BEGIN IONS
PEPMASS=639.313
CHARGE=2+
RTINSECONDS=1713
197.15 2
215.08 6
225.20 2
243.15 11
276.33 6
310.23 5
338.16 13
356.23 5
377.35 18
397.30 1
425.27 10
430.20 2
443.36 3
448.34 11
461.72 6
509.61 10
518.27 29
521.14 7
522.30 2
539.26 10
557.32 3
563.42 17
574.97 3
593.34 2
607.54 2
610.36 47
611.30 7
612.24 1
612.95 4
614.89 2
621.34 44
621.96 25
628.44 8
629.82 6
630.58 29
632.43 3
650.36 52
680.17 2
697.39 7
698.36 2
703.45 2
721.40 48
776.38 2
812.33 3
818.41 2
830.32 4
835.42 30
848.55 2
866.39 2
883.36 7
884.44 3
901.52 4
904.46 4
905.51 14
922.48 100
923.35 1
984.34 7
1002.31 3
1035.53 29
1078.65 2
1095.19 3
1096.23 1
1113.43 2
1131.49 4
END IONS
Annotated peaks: 922.48: y9 | 650.36: y6 | 721.40: y7 | 610.36: b6-18 | 835.42: y8 | 518.27: y10^2 | 630.58: p-18^2 | 1035.53: y10 | 377.35: y3 | 563.42: y5 | 905.51: y9-17 | 338.16: b3-18 | 448.34: y4 | 243.15: b2 | 425.27: b4-18 | 539.26: b5-18 | 628.44: b6 | 697.39: b7-18 | 461.72: y9^2 | 276.33: y2 | 356.23: b3 | 904.46: y9-18 | 1131.49: b11 | 830.32: b8 | 901.52: b9 | 557.32: b5 | 632.43: y6-18 | 443.36: b4 | 574.97: y11^2 | 818.41: y8-17 | 225.20: b2-18 | 703.45: y7-18 | 923.35: y9 M+1
Best candidate: ELISNASDATEK (0.99)
Modifications: none | Matched intensity: 76% | Backbone bonds with an ion: 11 of 11 | Stretches of unproven order: none

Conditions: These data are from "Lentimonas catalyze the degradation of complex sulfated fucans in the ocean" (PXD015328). Experimental condition: organism: Lentimonas sp; material: cells; extract: soluble proteins, in-gel tryptic digest. Digestion protease: trypsin. For these measurements the instrument was LTQ Orbitrap and fragmentation was done by CID. Fragment masses are of low resolution, good to about 0.5 m/z.